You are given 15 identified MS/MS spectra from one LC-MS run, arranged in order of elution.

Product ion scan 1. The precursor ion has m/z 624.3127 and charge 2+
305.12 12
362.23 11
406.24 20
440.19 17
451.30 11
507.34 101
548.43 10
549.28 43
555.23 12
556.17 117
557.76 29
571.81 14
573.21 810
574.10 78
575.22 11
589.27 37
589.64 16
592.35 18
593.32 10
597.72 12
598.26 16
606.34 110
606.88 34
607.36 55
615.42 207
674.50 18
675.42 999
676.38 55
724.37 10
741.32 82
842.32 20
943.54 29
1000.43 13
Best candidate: [+304.2071]-TTPAPGNGND
Chance of being right: 99%
Competing matches: none found
Calculated monoisotopic mass: 1246.6114 Da
Identified fragments: y(3) at 305.12 | b(1) at 406.24 | b(2) at 507.34 | y(6)-17 at 556.17 | y(6) at 573.21 | y(6)+i at 574.10 | prec-18^2 at 615.42 | b(4) at 675.42 | b(4)+i at 676.38 | y(8) at 741.32 | b(7) at 943.54

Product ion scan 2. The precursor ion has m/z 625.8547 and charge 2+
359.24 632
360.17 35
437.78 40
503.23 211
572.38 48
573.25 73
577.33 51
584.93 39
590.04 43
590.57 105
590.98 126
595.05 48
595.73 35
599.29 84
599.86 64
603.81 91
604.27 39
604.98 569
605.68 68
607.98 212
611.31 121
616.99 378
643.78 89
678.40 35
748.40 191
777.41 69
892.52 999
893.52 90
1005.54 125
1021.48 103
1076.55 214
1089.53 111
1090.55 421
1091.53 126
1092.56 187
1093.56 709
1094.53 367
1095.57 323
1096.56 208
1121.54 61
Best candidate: [+304.2071]-GSQTVDIAR
Chance of being right: 99%
Competing matches: none found
Calculated monoisotopic mass: 1249.6951 Da
Identified fragments: y(3) at 359.24 | y(3)+i at 360.17 | y(5) at 573.25 | b(3) at 577.33 | prec-18^2 at 616.99 | b(4) at 678.40 | b(5) at 777.41 | b(6) at 892.52 | b(6)+i at 893.52 | b(7) at 1005.54 | b(8) at 1076.55

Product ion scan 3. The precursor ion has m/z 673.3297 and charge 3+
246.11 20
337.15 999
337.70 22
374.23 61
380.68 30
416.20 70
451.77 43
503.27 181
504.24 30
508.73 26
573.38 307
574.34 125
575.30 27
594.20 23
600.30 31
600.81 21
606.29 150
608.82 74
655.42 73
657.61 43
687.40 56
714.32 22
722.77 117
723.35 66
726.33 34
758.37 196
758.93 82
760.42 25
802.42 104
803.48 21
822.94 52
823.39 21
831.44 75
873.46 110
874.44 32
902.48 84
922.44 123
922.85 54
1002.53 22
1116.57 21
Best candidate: [+304.2071]-DADPGAANEADLAEQAR
Chance of being right: 99%
Competing matches: none found
Calculated monoisotopic mass: 2016.9673 Da
Identified fragments: y(3) at 374.23 | y(4) at 503.27 | y(4)+i at 504.24 | b(8)^2 at 508.73 | b(9)^2 at 573.38 | y(5) at 574.34 | y(5)+i at 575.30 | b(3) at 606.29 | b(10)^2 at 608.82 | y(6) at 687.40 | b(12)^2 at 722.77 | b(13)^2 at 758.37 | b(5) at 760.42 | y(7) at 802.42 | b(14)^2 at 822.94 | b(6) at 831.44 | y(8) at 873.46 | b(7) at 902.48 | b(16)^2 at 922.44 | y(9) at 1002.53 | y(10) at 1116.57

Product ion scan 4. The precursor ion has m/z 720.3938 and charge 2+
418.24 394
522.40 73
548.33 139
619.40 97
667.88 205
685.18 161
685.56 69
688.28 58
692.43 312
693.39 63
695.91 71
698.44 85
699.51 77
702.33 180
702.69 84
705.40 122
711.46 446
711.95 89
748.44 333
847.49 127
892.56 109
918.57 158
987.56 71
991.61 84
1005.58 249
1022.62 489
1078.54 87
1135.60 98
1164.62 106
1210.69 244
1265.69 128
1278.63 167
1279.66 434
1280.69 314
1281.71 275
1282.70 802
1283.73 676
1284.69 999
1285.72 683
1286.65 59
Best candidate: [+304.2071]-GSVAEVASPYR
Chance of being right: 99%
Competing matches: none found
Calculated monoisotopic mass: 1438.7741 Da
Identified fragments: y(3)-17 at 418.24 | y(4) at 522.40 | b(3) at 548.33 | b(4) at 619.40 | y(6) at 692.43 | y(6)+i at 693.39 | prec-18^2 at 711.46 | b(5) at 748.44 | b(6) at 847.49 | y(8) at 892.56 | b(7) at 918.57 | b(8)-18 at 987.56 | y(9) at 991.61 | b(8) at 1005.58 | y(10) at 1078.54 | b(10) at 1265.69

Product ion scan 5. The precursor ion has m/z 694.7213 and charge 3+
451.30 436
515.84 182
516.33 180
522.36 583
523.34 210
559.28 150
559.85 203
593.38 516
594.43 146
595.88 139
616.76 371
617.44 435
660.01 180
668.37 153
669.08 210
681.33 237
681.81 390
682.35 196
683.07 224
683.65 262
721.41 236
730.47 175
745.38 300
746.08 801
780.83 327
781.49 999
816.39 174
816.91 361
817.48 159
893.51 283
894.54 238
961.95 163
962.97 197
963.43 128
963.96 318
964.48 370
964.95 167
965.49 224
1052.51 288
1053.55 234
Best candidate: [+304.2071]-LVVNYHSDEQAAK[+304.2071]
Chance of being right: 99%
Competing matches: none found
Calculated monoisotopic mass: 2081.1402 Da
Identified fragments: y(1) at 451.30 | b(6)^2 at 515.84 | y(2) at 522.36 | y(2)+i at 523.34 | b(7)^2 at 559.28 | y(3) at 593.38 | y(3)+i at 594.43 | b(8)^2 at 616.76 | b(9)^2 at 681.81 | y(4) at 721.41 | b(4) at 730.47 | b(10)^2 at 745.38 | b(11)^2 at 780.83 | b(12)^2 at 816.91 | b(5) at 893.51 | y(7) at 1052.51 | y(7)+i at 1053.55

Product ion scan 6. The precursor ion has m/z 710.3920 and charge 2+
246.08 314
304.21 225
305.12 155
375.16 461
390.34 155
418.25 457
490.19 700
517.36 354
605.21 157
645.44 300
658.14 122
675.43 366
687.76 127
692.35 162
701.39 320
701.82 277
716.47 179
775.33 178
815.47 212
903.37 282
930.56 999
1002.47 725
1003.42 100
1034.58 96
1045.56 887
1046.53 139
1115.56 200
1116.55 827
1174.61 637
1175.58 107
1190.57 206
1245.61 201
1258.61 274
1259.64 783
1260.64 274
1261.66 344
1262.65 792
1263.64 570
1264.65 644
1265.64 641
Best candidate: [+304.2071]-LVQAVDDEAR
Chance of being right: 99%
Competing matches: none found
Calculated monoisotopic mass: 1418.7690 Da
Identified fragments: y(2) at 246.08 | y(3) at 375.16 | a(1) at 390.34 | b(1) at 418.25 | y(4) at 490.19 | b(2) at 517.36 | y(5) at 605.21 | b(3) at 645.44 | prec-18^2 at 701.39 | b(4) at 716.47 | y(7) at 775.33 | b(5) at 815.47 | y(8) at 903.37 | b(6) at 930.56 | y(9) at 1002.47 | y(9)+i at 1003.42 | b(7) at 1045.56 | b(7)+i at 1046.53 | b(8) at 1174.61 | b(8)+i at 1175.58 | b(9) at 1245.61

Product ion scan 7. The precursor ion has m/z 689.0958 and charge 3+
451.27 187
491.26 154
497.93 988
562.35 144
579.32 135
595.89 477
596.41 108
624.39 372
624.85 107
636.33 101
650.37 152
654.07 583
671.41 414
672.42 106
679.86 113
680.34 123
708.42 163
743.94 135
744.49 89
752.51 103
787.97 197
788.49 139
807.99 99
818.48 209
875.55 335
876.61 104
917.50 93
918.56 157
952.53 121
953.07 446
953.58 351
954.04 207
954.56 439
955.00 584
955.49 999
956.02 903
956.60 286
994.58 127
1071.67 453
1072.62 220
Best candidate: [+304.2071]-WAK[+304.2071]PVGPAAQK[+304.2071]
Chance of being right: 99%
Competing matches: none found
Calculated monoisotopic mass: 2064.2666 Da
Identified fragments: y(1) at 451.27 | b(1) at 491.26 | b(3)^2 at 497.93 | b(2) at 562.35 | y(2) at 579.32 | b(5)^2 at 595.89 | b(6)^2 at 624.39 | y(3) at 650.37 | b(8)^2 at 708.42 | b(9)^2 at 743.94 | y(9)^2 at 752.51 | y(10)^2 at 787.97 | b(10)^2 at 807.99 | y(5) at 818.48 | y(6) at 875.55 | y(6)+i at 876.61 | b(3) at 994.58 | y(8) at 1071.67 | y(8)+i at 1072.62

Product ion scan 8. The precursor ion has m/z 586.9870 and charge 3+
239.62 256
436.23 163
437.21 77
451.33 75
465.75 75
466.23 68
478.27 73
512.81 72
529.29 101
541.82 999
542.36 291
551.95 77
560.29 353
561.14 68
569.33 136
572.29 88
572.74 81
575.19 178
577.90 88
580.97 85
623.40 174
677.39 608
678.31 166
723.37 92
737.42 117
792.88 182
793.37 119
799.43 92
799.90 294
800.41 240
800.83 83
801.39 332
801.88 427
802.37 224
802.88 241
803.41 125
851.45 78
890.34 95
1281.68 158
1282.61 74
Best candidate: [+304.2071]-VTGDLTGAFDFRR
Chance of being right: 90%
Competing matches: none found
Calculated monoisotopic mass: 1757.9385 Da
Identified fragments: y(3)^2 at 239.62 | b(7)-18^2 at 465.75 | y(3) at 478.27 | y(9)^2 at 541.82 | prec-18^3 at 580.97 | b(4) at 677.39 | y(5)-17 at 723.37 | b(12)^2 at 792.88 | y(7)-17 at 851.45 | b(10) at 1281.68 | b(10)+i at 1282.61

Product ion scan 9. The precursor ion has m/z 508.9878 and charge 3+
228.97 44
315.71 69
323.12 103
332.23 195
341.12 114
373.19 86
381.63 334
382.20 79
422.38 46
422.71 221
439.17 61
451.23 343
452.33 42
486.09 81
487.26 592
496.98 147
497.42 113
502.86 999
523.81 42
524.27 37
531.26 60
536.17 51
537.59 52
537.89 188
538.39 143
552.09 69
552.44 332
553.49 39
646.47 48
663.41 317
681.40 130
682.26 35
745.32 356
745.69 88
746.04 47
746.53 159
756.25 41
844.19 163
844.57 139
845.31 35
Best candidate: [+304.2071]-LIVDVETK[+304.2071]
Chance of being right: 99%
Competing matches: none found
Calculated monoisotopic mass: 1523.9420 Da
Identified fragments: y(3)^2 at 341.12 | b(4)^2 at 373.19 | b(5)^2 at 422.71 | y(5)-18^2 at 439.17 | y(1) at 451.23 | y(1)+i at 452.33 | b(6)^2 at 487.26 | prec-18^3 at 502.86 | b(2) at 531.26 | b(7)^2 at 537.89 | y(2) at 552.44 | y(2)+i at 553.49 | y(3) at 681.40 | y(3)+i at 682.26 | b(4) at 745.32 | b(5) at 844.57

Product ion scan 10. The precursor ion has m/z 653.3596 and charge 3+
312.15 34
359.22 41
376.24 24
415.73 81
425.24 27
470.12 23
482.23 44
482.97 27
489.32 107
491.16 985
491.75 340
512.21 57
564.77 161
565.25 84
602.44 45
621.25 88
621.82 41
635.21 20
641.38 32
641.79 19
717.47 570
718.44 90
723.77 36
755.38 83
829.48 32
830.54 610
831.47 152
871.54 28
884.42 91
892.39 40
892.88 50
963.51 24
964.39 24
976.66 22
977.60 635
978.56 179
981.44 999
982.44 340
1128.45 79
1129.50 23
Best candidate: [+304.2071]-ALLDLFPENESLHR
Chance of being right: 99%
Competing matches: none found
Calculated monoisotopic mass: 1957.0594 Da
Identified fragments: y(2) at 312.15 | b(1) at 376.24 | b(5)^2 at 415.73 | y(3) at 425.24 | y(8)-18^2 at 482.23 | b(2) at 489.32 | y(8)^2 at 491.16 | y(4) at 512.21 | y(9)^2 at 564.77 | b(3) at 602.44 | y(10)^2 at 621.25 | y(5) at 641.38 | b(4) at 717.47 | b(4)+i at 718.44 | y(6) at 755.38 | b(5) at 830.54 | b(5)+i at 831.47 | y(7) at 884.42 | b(13)^2 at 892.39 | y(8)-18 at 963.51 | b(6) at 977.60 | b(6)+i at 978.56 | y(8) at 981.44 | y(8)+i at 982.44 | y(9) at 1128.45 | y(9)+i at 1129.50

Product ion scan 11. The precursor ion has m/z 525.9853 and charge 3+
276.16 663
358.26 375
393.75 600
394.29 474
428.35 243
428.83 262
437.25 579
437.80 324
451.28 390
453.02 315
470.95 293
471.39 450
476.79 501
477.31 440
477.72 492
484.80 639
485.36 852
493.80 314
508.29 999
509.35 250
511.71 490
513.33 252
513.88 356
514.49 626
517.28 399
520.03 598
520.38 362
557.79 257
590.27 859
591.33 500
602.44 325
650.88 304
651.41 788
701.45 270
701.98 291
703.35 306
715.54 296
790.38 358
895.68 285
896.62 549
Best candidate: [+304.2071]-LLALASLDQATR
Chance of being right: 99%
Competing matches: none found
Calculated monoisotopic mass: 1574.9316 Da
Identified fragments: y(2) at 276.16 | b(6)-18^2 at 428.35 | b(6)^2 at 437.25 | b(7)^2 at 493.80 | b(2)-18 at 513.33 | prec-18^3 at 520.03 | y(5) at 590.27 | b(3) at 602.44 | b(10)^2 at 650.88 | b(11)^2 at 701.45 | y(6) at 703.35 | b(4) at 715.54 | y(7) at 790.38

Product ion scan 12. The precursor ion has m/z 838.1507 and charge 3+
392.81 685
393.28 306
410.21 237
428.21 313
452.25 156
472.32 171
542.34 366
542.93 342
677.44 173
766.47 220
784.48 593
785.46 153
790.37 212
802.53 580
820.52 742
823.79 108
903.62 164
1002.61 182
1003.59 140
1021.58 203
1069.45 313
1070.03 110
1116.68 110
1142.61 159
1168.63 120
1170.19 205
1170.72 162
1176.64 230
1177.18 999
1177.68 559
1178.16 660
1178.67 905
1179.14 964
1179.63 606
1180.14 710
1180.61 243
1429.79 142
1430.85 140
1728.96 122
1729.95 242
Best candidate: [+304.2071]-ATAELLVIAQDLADGRVPVTR
Chance of being right: 90%
Competing matches: none found
Calculated monoisotopic mass: 2511.4345 Da
Identified fragments: y(7)^2 at 392.81 | b(6)^2 at 452.25 | y(4) at 472.32 | y(10)^2 at 542.34 | b(4) at 677.44 | y(7)-18 at 766.47 | y(7) at 784.48 | y(7)+i at 785.46 | b(5) at 790.37 | b(6) at 903.62 | b(7) at 1002.61 | b(7)+i at 1003.59 | b(17)^2 at 1021.58 | b(18)^2 at 1070.03 | b(9)-18 at 1168.63 | b(11) at 1429.79 | b(11)+i at 1430.85 | b(14) at 1728.96

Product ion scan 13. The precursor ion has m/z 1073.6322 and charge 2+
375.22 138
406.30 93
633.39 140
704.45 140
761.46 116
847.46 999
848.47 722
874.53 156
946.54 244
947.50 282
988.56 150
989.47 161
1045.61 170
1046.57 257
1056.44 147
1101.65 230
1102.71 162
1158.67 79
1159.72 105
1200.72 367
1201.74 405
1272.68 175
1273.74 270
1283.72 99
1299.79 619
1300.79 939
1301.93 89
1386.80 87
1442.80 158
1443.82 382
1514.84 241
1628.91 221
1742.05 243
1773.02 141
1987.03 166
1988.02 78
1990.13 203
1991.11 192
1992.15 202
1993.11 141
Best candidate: [+304.2071]-TLNAGLNIVVPFIDSIR
Chance of being right: 99%
Competing matches: none found
Calculated monoisotopic mass: 2145.2482 Da
Identified fragments: y(3) at 375.22 | b(1) at 406.30 | b(3) at 633.39 | b(4) at 704.45 | b(5) at 761.46 | y(7) at 847.46 | b(6) at 874.53 | y(8) at 946.54 | b(7) at 988.56 | y(9) at 1045.61 | b(8) at 1101.65 | b(8)+i at 1102.71 | y(10) at 1158.67 | b(9) at 1200.72 | y(11) at 1272.68 | b(10) at 1299.79 | y(13) at 1442.80

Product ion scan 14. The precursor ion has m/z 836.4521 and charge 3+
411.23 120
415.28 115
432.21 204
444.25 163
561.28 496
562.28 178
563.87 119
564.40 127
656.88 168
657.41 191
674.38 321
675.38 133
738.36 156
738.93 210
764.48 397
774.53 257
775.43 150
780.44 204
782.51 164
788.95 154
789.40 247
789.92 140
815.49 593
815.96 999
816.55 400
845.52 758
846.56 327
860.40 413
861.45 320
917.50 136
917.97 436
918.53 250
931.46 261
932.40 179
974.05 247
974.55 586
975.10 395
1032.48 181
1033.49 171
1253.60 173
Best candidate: [+304.2071]-LTAALAPLAEGYTAWLEEQR
Chance of being right: 90%
Competing matches: none found
Calculated monoisotopic mass: 2506.3392 Da
Identified fragments: y(3)-17 at 415.28 | y(3) at 432.21 | y(4) at 561.28 | y(4)+i at 562.28 | b(9)^2 at 563.87 | b(11)^2 at 656.88 | y(5) at 674.38 | y(5)+i at 675.38 | b(12)^2 at 738.36 | b(5) at 774.53 | b(5)+i at 775.43 | b(13)^2 at 789.40 | b(14)-18^2 at 815.49 | b(6) at 845.52 | b(6)+i at 846.56 | y(6) at 860.40 | b(15)^2 at 917.97 | y(7) at 931.46 | y(7)+i at 932.40 | b(16)^2 at 974.55 | y(8) at 1032.48

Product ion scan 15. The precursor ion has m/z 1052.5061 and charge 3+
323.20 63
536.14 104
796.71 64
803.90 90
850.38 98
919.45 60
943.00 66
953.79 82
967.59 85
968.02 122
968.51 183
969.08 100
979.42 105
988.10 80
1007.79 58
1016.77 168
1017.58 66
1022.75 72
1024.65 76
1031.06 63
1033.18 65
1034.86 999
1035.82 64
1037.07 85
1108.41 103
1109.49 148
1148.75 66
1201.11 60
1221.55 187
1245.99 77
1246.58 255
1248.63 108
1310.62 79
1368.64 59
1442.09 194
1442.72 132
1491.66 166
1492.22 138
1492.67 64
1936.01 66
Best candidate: [+304.2071]-LSDDVDSVLDEIDDVLEENAEDFVR
Chance of being right: 90%
Competing matches: none found
Calculated monoisotopic mass: 3154.5002 Da
Identified fragments: y(4) at 536.14 | b(12)^2 at 803.90 | y(7) at 850.38 | b(15)^2 at 968.02 | y(8) at 979.42 | b(16)^2 at 1024.65 | y(9) at 1108.41 | y(10) at 1221.55 | b(20)^2 at 1246.58 | b(9) at 1248.63 | b(21)^2 at 1310.62 | b(23)^2 at 1442.09 | b(24)^2 at 1491.66

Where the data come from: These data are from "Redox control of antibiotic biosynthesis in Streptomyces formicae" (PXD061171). The analysed material came from Streptomyces formicae. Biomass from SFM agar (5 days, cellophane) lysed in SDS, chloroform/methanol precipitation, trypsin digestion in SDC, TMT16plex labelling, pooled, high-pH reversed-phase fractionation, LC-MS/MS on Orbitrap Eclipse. Sample conditions: material: whole-cell biomass; medium: SFM agar; time: 5 days growth. Proteins were digested with trypsin. Spectra were recorded on Orbitrap Eclipse using CID fragmentation. Low-resolution MS/MS; allow 0.5 m/z on fragment masses.